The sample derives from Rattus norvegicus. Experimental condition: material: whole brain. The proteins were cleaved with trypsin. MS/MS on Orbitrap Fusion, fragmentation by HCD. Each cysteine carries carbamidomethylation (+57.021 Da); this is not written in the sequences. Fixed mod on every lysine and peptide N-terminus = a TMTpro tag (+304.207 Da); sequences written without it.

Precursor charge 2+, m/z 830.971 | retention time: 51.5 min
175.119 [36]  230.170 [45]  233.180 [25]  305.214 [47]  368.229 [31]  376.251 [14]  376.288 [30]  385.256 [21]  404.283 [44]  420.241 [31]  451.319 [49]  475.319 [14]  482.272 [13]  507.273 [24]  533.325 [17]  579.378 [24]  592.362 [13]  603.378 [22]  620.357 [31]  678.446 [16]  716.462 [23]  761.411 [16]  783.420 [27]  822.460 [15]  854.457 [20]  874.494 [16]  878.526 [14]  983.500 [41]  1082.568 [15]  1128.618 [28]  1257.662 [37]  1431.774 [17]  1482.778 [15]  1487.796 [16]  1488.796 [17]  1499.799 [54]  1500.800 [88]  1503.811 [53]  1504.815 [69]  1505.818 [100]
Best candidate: DSLYAEVQK
Conf.: 99%
Other candidates: -
Modified residues: only the fixed ones
Theoretical neutral mass: 1659.9329 Da
Matched intensity: 30%
Bond coverage: 8 of 8
Observed mass: 1659.927 Da
Residues the ladder does not order: none
Peak annotations: 305.214 -> tag ion; 420.241 -> b1; 451.319 -> y1; 507.273 -> b2; 579.378 -> y2; 592.362 -> a3; 620.357 -> b3; 678.446 -> y3; 783.420 -> b4; 822.460 -> p-NH3(2+); 854.457 -> b5; 878.526 -> y5; 983.500 -> b6; 1082.568 -> b7